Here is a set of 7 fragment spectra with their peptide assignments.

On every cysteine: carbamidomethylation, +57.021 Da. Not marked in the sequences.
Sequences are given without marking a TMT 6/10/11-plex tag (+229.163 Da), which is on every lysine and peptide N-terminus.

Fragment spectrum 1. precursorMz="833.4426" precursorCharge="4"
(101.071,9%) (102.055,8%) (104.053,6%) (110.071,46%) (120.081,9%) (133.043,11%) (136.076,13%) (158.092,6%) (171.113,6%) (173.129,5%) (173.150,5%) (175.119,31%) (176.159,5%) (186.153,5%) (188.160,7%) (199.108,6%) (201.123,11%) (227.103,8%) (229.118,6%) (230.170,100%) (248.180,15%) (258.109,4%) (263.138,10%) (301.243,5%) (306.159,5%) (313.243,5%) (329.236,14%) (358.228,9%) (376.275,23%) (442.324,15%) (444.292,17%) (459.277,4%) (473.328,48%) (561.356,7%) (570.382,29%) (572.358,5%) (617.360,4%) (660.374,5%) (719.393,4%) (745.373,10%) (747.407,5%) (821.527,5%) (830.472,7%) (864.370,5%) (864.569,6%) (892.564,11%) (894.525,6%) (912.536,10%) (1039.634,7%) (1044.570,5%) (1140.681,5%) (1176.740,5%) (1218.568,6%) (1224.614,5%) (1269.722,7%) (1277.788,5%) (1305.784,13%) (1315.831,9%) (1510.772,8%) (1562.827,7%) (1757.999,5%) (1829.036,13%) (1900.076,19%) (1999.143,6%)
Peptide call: VIQPTSGMIGSLSMHPELANAHNVIVTER 90%
PTMs: only the fixed ones
Molecular formula: C141[13C]4H241N40[15N]O44S2
Species: Homo sapiens
Peak annotations: 175.12 is y1, 617.36 is y5, 830.47 is y7, 1562.83 is y14, 329.24 is b1, 442.32 is b2, 570.38 is b3, 912.54 is b7, 158.09 is y1-NH3, 894.53 is b7-H2O, 301.24 is a1, 101.07 is immonium Q, 102.06 is immonium E, 104.05 is immonium M, 110.07 is immonium H, 230.17 is tag ion

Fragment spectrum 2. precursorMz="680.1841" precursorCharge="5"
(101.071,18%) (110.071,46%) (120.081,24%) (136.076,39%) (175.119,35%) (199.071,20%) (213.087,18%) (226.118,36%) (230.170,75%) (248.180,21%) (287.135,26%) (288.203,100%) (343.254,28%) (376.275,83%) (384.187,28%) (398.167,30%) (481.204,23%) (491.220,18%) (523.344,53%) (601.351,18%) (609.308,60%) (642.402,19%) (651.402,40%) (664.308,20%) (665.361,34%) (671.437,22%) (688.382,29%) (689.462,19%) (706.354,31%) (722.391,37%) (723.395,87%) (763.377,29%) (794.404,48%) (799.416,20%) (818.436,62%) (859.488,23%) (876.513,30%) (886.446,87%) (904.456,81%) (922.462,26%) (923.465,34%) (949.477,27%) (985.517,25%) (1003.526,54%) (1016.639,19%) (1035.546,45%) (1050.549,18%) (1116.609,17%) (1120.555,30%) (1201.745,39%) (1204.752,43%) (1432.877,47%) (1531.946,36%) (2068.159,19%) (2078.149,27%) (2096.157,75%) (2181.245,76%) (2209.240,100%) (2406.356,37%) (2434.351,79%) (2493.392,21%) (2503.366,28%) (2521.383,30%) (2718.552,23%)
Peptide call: EFLVPSREPGKFYSLPQSPQQFK 90%
PTMs: only the fixed ones
Molecular formula: C151[13C]12H249N34[15N]3O41
Species: Homo sapiens
Peak annotations: 376.28 is y1, 523.34 is y2, 651.40 is y3, 876.51 is y5, 2096.16 is b14, 2209.24 is b15, 2434.35 is b17, 2521.38 is b18, 859.49 is y5-NH3, 601.35 is b3-H2O, 2078.15 is b14-H2O, 2503.37 is b18-H2O, 2068.16 is a14, 2181.25 is a15, 2406.36 is a17, 2493.39 is a18, 101.07 is immonium Q, 120.08 is immonium F, 136.08 is immonium Y, 230.17 is tag ion

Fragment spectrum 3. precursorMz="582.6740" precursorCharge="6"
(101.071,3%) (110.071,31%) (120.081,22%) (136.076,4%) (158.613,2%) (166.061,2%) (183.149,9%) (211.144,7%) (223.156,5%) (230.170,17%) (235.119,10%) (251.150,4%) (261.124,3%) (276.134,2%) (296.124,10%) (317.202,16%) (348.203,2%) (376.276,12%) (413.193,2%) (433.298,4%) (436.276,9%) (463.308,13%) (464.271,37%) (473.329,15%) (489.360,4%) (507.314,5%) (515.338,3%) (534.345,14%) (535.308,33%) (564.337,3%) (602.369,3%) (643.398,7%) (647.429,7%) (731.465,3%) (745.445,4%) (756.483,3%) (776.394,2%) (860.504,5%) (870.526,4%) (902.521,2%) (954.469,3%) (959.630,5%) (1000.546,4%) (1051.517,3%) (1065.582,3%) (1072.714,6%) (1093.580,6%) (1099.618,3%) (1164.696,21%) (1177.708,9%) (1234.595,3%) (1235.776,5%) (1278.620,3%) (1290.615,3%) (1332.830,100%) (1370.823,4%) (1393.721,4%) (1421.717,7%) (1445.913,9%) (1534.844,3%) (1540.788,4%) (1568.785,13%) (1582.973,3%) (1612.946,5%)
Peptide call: SFAPILPHLAEEVFQHIPYIKEPK 99%
PTMs: only the fixed ones
Molecular formula: C159[13C]12H263N34[15N]3O40
Species: Homo sapiens
Peak annotations: 376.28 is y1, 473.33 is y2, 602.37 is y3, 959.63 is y4, 1072.71 is y5, 1235.78 is y6, 1332.83 is y7, 1445.91 is y8, 1582.97 is y9, 317.20 is b1, 464.27 is b2, 535.31 is b3, 745.45 is b5, 1534.84 is b12, 1099.62 is y14-NH3^2+, 436.28 is a2, 507.31 is a3, 183.15 is internal PI-CO, 211.14 is internal PI, 223.16 is internal HL-CO, 235.12 is internal PH, 251.15 is internal HL, 261.12 is internal PY, 276.13 is internal FQ, 348.20 is internal LPH, 413.19 is internal FQH, 731.47 is internal PYIK, 860.50 is internal PYIKE, 101.07 is immonium Q, 110.07 is immonium H, 120.08 is immonium F, 136.08 is immonium Y, 230.17 is tag ion

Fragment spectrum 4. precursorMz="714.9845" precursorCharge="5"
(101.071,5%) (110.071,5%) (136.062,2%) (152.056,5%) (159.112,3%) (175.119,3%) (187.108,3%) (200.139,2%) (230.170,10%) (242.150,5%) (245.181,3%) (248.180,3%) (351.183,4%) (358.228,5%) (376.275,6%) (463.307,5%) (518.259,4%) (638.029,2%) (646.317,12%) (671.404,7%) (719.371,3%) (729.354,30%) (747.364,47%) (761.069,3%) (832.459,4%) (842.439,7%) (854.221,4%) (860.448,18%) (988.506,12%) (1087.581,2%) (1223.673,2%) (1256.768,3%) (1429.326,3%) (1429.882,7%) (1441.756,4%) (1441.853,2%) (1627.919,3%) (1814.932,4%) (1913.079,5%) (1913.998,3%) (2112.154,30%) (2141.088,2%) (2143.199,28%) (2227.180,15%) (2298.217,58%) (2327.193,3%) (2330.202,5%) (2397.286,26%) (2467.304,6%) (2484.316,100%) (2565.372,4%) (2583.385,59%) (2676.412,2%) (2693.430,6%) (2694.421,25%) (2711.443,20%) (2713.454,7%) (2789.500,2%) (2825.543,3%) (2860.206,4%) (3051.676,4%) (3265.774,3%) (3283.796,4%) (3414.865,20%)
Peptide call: QCQTLQVSVADAEQRGENALKDAHSK 99%
PTMs: only the fixed ones
Molecular formula: C141[13C]12H255N42[15N]3O50S
Species: Homo sapiens
Peak annotations: 376.28 is y1, 463.31 is y2, 671.40 is y4, 1256.77 is y7, 1441.85 is y9, 1627.92 is y11, 638.03 is y13^3+, 2112.15 is y15, 2227.18 is y16, 2298.22 is y17, 2397.29 is y18, 2484.32 is y19, 2583.39 is y20, 2711.44 is y21, 358.23 is b1, 518.26 is b2, 646.32 is b3, 747.36 is b4, 860.45 is b5, 988.51 is b6, 1087.58 is b7, 2467.30 is y19-NH3, 2565.37 is y20-H2O, 2693.43 is y21-H2O, 2694.42 is y21-NH3, 729.35 is b4-H2O, 842.44 is b5-H2O, 719.37 is a4, 159.11 is internal VS-CO, 187.11 is internal VS, 242.15 is internal LQ, 101.07 is immonium Q, 110.07 is immonium H, 230.17 is tag ion

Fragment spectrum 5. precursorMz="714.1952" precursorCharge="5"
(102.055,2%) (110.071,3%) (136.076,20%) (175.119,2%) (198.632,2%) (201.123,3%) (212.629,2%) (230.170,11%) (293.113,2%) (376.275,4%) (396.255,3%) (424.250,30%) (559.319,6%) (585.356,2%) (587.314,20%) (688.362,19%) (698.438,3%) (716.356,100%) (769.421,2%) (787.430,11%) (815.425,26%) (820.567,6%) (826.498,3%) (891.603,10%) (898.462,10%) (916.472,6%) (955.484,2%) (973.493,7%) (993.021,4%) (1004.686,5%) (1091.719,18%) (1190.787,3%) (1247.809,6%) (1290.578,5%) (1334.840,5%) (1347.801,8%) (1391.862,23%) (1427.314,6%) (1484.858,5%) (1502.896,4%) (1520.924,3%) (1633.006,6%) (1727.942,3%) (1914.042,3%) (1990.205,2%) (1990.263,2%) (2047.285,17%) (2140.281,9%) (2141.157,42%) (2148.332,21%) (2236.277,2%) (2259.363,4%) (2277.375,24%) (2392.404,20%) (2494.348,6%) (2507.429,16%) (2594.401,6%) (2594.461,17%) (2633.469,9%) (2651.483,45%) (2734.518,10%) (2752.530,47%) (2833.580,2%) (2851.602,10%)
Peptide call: GHYEVTGSDDETGKLQGSGVSLASKK 99%
PTMs: only the fixed ones
Molecular formula: C143[13C]16H260N36[15N]4O51
Species: Homo sapiens
Peak annotations: 376.28 is y1, 820.57 is y3, 891.60 is y4, 1004.69 is y5, 1091.72 is y6, 1190.79 is y7, 1247.81 is y8, 1334.84 is y9, 1391.86 is y10, 1633.01 is y12, 1990.26 is y13, 2047.29 is y14, 2148.33 is y15, 2277.38 is y16, 2392.40 is y17, 2507.43 is y18, 2594.46 is y19, 2651.48 is y20, 2752.53 is y21, 2851.60 is y22, 424.25 is b2, 212.63 is b2^2+, 587.31 is b3, 716.36 is b4, 815.43 is b5, 916.47 is b6, 973.49 is b7, 1290.58 is b10, 1502.90 is y11-NH3, 2259.36 is y16-H2O, 2633.47 is y20-H2O, 2734.52 is y21-H2O, 2833.58 is y22-H2O, 898.46 is b6-H2O, 955.48 is b7-H2O, 396.26 is a2, 559.32 is a3, 688.36 is a4, 787.43 is a5, 201.12 is internal VT, 293.11 is internal YE, 102.06 is immonium E, 110.07 is immonium H, 136.08 is immonium Y, 230.17 is tag ion

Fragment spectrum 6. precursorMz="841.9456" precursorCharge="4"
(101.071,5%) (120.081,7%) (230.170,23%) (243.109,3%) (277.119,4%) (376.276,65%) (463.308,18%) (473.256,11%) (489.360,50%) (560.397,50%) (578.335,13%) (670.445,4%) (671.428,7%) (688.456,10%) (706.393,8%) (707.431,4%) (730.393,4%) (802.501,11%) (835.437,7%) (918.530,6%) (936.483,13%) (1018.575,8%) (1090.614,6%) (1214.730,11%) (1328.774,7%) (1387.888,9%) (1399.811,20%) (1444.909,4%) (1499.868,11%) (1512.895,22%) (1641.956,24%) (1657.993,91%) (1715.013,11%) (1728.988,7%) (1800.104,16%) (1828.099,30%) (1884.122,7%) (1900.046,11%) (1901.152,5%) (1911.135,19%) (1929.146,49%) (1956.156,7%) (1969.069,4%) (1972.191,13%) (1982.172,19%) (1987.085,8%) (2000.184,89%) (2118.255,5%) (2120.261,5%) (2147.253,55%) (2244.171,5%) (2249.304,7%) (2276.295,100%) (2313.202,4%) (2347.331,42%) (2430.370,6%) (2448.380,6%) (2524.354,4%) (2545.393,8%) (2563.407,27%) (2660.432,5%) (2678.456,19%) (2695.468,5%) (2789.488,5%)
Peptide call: VQWKVDNALQSGNSQESVTEQDSK 90%
PTMs: only the fixed ones
Molecular formula: C135[13C]12H237N36[15N]3O50
Peak annotations: 376.28 is y1, 463.31 is y2, 578.34 is y3, 706.39 is y4, 835.44 is y5, 936.48 is y6, 1214.73 is b6, 1328.77 is b7, 1399.81 is b8, 1512.90 is b9, 1969.07 is b14-NH3, 2313.20 is b17-NH3, 101.07 is immonium Q, 230.17 is tag ion

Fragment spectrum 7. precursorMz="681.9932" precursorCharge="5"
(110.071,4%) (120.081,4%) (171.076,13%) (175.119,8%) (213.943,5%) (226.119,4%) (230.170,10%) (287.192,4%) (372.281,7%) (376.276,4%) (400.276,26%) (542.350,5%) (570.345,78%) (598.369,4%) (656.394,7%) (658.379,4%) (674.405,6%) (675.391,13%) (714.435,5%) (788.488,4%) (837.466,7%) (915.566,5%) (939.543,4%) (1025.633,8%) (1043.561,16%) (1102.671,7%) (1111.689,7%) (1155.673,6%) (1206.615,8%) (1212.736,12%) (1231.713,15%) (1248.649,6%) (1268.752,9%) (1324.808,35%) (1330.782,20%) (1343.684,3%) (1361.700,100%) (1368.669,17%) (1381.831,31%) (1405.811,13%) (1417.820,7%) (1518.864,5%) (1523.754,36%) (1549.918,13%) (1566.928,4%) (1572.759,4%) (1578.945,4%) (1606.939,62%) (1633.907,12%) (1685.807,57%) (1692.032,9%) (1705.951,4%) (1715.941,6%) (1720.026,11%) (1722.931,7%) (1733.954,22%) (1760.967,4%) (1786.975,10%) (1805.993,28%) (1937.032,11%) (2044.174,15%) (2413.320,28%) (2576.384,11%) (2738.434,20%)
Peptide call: KAEAGPVTLGTTVDTTHLENVSPRPK 90%
PTMs: only the fixed ones
Molecular formula: C141[13C]12H256N37[15N]3O46
Species: Homo sapiens
Peak annotations: 376.28 is y1, 1155.67 is y8, 1268.75 is y9, 1405.81 is y10, 1722.93 is y13, 915.57 is b5, 1111.69 is b7, 1212.74 is b8, 1566.93 is b12-H2O, 2576.38 is b21-NH3, 110.07 is immonium H, 230.17 is tag ion

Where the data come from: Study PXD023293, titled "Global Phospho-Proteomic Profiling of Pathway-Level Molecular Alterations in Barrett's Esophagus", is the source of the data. The sample is from Homo sapiens. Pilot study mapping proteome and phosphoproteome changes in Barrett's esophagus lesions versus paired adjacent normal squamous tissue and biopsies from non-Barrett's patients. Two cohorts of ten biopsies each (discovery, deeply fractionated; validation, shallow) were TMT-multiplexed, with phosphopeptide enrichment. Digestion enzyme: trypsin. Instrument for these spectra: Q Exactive HF-X. Fragments with a clear isotope pattern were recalculated as singly charged ions.